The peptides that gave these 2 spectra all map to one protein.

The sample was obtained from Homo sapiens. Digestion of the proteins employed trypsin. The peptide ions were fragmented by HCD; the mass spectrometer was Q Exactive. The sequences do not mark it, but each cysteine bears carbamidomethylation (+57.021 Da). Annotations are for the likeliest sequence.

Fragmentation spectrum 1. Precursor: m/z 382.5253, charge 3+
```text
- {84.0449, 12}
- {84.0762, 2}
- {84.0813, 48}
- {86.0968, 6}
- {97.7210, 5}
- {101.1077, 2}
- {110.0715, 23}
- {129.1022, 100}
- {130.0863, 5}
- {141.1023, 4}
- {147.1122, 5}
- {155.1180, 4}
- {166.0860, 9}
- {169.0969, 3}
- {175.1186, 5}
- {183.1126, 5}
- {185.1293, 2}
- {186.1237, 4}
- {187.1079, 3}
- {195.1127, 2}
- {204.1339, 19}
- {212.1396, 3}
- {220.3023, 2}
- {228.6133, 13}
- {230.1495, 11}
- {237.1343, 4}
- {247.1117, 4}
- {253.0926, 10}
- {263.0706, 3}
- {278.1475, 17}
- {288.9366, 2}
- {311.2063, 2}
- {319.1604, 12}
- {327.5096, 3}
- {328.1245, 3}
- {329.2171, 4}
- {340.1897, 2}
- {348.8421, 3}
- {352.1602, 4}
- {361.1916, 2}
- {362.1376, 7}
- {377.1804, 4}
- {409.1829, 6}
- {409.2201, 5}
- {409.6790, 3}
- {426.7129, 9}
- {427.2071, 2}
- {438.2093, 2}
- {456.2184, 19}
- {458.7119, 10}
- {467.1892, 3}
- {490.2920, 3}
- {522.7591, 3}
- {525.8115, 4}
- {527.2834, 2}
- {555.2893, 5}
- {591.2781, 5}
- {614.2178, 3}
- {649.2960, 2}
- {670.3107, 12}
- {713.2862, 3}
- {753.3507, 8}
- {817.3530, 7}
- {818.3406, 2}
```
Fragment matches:
y1 +K 147.1122
y2 +G 204.1339
y3 +D 319.1604
y4 +H 456.2184
y4²⁺ 228.6133
y5 +V 555.2893
y5²⁺ 278.1475
y6 +D 670.3107
y7 +M[+15.9949] 817.3530
y8²⁺ +V 458.7119
y9²⁺ +K 522.7591
y9³⁺ 348.8421
b2 +TK 230.1495
b3 +V 329.2171
b5 +M[+15.9949]D 591.2781
y1-H2O 129.1022
y1-NH3 130.0863
y2-H2O 186.1237
y2-NH3 187.1079
y4-H2O 438.2093
y7-CH4SO 753.3507
y8-CH4SO²⁺ 426.7129
b2-H2O 212.1396
b3-H2O 311.2063
b5-CH4SO 527.2834
p-CH4SO³⁺ 361.1916
int. DVH 352.1602
int. VM[+15.9949]D 362.1376
int. VHDG 409.1829
int. DVHD 467.1892
immonium K-NH3 84.0813
immonium K 101.1077
immonium H 110.0715
Hits:
1. TKVM[+15.9949]DVHDGK [99%]

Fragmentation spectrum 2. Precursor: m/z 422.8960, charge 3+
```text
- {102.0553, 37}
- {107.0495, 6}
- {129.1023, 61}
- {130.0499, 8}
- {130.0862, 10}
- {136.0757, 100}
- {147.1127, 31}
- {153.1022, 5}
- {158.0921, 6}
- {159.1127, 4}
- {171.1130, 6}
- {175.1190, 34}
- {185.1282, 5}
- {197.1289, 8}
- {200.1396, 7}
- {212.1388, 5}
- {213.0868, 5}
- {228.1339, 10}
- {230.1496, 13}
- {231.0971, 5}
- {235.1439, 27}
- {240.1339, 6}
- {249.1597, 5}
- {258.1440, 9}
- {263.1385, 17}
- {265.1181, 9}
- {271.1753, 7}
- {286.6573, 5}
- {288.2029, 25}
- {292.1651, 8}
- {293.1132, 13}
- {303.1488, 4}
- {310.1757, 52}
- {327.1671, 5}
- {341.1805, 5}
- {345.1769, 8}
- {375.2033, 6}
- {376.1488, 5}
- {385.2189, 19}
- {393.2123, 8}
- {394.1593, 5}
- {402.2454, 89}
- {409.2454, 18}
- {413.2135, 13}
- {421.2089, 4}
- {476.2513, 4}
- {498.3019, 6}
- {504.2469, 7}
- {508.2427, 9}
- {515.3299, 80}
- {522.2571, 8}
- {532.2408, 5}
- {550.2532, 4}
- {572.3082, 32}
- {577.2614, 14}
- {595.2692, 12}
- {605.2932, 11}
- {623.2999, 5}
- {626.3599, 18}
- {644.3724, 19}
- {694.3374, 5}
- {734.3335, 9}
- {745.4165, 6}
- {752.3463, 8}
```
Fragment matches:
y1 +R 175.1190
y2 +L 288.2029
y3 +N 402.2454
y4 +L 515.3299
y5 +E 644.3724
y6 +T 745.4165
b2 +TK 230.1496
b3 +Y 393.2123
b4 +E 522.2571
b5 +T 623.2999
b6 +E 752.3463
y1-NH3 158.0921
y2-NH3 271.1753
y3-NH3 385.2189
y4-NH3 498.3019
y5-H2O 626.3599
b2-H2O 212.1388
b3-H2O 375.2033
b4-H2O 504.2469
b5-H2O 605.2932
b5-H2O²⁺ 303.1488
b6-H2O 734.3335
int. LN-CO 200.1396
int. ET-H2O 213.0868
int. LN 228.1339
int. ET 231.0971
int. YE-CO 265.1181
int. KY 292.1651
int. YE 293.1132
int. YET-H2O 376.1488
int. YET 394.1593
int. KYE 421.2089
immonium E 102.0553
immonium Y 136.0757
Hits:
1. TKYETELNLR [98%]
Apparently also in the isolation window: KESYSVYVYK, 3+, precursor 422.55. Ions: y1 147.1127, b2 258.1440, y2 310.1757, b3 345.1769, y3 409.2454, b4 508.2427, y4 572.3082, b5 595.2692, b6 694.3374

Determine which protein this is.
Keratin, type I cytoskeletal 14 (KRT14, P02533).

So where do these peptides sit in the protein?
TKYETELNLR (202-211), TKVMDVHDGK (450-459).

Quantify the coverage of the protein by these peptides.
4% of the protein: 20 of 472 residues.